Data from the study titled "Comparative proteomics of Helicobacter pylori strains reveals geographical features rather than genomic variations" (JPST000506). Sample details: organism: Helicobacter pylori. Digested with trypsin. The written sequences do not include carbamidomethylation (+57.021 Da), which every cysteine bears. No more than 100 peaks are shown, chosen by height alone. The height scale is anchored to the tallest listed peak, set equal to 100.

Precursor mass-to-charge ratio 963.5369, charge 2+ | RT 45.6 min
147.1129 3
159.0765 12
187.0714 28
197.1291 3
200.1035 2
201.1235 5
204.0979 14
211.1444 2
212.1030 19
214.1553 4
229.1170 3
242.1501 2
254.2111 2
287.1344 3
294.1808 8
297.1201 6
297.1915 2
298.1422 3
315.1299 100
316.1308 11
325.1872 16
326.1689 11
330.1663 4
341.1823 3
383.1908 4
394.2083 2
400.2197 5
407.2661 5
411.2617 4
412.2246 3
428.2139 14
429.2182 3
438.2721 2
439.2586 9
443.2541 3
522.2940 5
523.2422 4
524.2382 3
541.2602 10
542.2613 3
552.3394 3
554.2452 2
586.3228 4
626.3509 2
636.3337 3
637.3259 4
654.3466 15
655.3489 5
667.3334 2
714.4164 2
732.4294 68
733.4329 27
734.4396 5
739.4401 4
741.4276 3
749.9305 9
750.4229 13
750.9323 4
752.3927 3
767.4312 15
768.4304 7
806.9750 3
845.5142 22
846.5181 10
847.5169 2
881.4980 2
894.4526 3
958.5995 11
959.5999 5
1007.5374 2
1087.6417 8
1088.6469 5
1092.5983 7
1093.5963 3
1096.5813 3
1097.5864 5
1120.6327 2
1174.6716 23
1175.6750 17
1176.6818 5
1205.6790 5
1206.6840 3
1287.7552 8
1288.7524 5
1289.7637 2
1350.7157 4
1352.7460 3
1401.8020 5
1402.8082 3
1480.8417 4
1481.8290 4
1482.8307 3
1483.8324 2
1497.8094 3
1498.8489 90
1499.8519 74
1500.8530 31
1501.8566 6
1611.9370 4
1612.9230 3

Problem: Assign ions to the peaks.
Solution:
- 147.1129: y1
- 159.0765: a2
- 187.0714: b2
- 200.1035: int AQ
- 201.1235: int LS
- 211.1444: int IP
- 212.1030: int PN
- 214.1553: int QI-CO
- 229.1170: int LD
- 242.1501: int QI
- 287.1344: a3
- 294.1808: y2
- 297.1201: b3-H2O
- 315.1299: b3
- 316.1308: b3 13C
- 325.1872: int IPN
- 326.1689: int PLD
- 330.1663: int LSE
- 400.2197: a4
- 407.2661: y3
- 412.2246: int PNLS
- 428.2139: b4
- 429.2182: b4 13C
- 438.2721: int IPNL
- 439.2586: int LPLD
- 443.2541: int LSEI
- 522.2940: y4
- 541.2602: int PNLSE
- 542.2613: int PNLSE 13C
- 586.3228: int PLDIF
- 654.3466: int PNLSEI
- 655.3489: int PNLSEI 13C
- 714.4164: y6-H2O
- 732.4294: y6
- 733.4329: y6 13C
- 734.4396: y6 13C2
- 749.9305: y13^2+
- 750.4229: y13^2+ 13C
- 750.9323: y13^2+ 13C2
- 752.3927: b7
- 845.5142: y7
- 846.5181: y7 13C
- 847.5169: y7 13C2
- 958.5995: y8
- 959.5999: y8 13C
- 1087.6417: y9
- 1088.6469: y9 13C
- 1174.6716: y10
- 1175.6750: y10 13C
- 1176.6818: y10 13C2
- 1287.7552: y11
- 1288.7524: y11 13C
- 1289.7637: y11 13C2
- 1401.8020: y12
- 1402.8082: y12 13C
- 1480.8417: y13-H2O
- 1481.8290: y13-NH3
- 1482.8307: y13-NH3 13C
- 1483.8324: y13-NH3 13C2
- 1498.8489: y13
- 1499.8519: y13 13C
- 1500.8530: y13 13C2
- 1501.8566: y13 13C3
- 1611.9370: y14
- 1612.9230: y14 13C

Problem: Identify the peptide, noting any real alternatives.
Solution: DAQIPNLSEILPLDIFK
Estimated confidence: secure, 99%

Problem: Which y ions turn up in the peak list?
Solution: y1, y2, y3, y4, y6, y7, y8, y9, y10, y11, y12, y13 and y14.

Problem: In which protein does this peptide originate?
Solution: Phenylalanine--tRNA ligase beta subunit (pheT, P56145, Helicobacter pylori), residues 701 to 717.